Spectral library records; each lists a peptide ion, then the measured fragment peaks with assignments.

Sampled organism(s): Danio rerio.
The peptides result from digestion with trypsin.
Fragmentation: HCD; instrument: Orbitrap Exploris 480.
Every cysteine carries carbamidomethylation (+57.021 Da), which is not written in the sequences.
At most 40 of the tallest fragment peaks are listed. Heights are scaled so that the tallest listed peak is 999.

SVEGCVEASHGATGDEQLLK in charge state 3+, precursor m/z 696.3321
110.071 : 61 "imm H"
129.103 : 92 "y1-H2O"
136.076 : 55
147.113 : 72 "y1"
159.113 : 999 "a2"
173.129 : 97
187.108 : 372 "b2"
201.125 : 122
230.077 : 53
249.098 : 61
260.198 : 68 "y2"
316.153 : 46 "b3"
329.092 : 120 "int EGC-H2O"
347.101 : 73 "int EGC"
373.284 : 60 "y3"
431.154 : 52
584.804 : 55 "y11 2+"
628.321 : 57 "y12 2+"
630.376 : 47 "y5"
663.837 : 105 "y13 2+"
678.333 : 64
719.366 : 70
728.360 : 156 "y14 2+"
764.805 : 56
777.889 : 88 "y15 2+"
778.402 : 54
857.898 : 79 "y16 2+"
877.448 : 50
886.420 : 260 "y17 2+"
903.484 : 69 "y8"
941.933 : 112 "y18-H2O 2+"
950.942 : 381 "y18 2+"
974.502 : 51 "y9"
1031.540 : 167 "y10"
1093.537 : 111
1168.589 : 79 "y11"
1169.614 : 59
1326.684 : 56 "y13"
1400.526 : 47
1641.680 : 48
Posterior probability: 0.99

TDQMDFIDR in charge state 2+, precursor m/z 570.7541
110.072 : 58
120.081 : 384 "imm F"
129.066 : 64
129.103 : 95
136.076 : 164
147.113 : 65
171.077 : 111
173.129 : 57
175.120 : 172 "y1"
189.087 : 149 "a2"
199.182 : 77
200.139 : 251
201.125 : 104
212.103 : 322
213.160 : 68
217.082 : 159 "b2"
228.134 : 131
229.155 : 124
233.166 : 235 "int FI-CO"
244.094 : 72 "int DQ"
246.145 : 130
261.161 : 64 "int FI"
272.171 : 123
290.146 : 113 "y2"
320.162 : 76
326.172 : 173
343.199 : 999
343.250 : 59
345.141 : 105 "b3"
403.231 : 109 "y3"
453.710 : 128 "y7-H2O 2+"
550.298 : 305 "y4"
553.181 : 60
615.311 : 73
665.327 : 432 "y5"
716.360 : 105
796.371 : 369 "y6"
879.423 : 257
907.395 : 172 "y7-NH3"
924.431 : 185 "y7"
Posterior probability: 0.99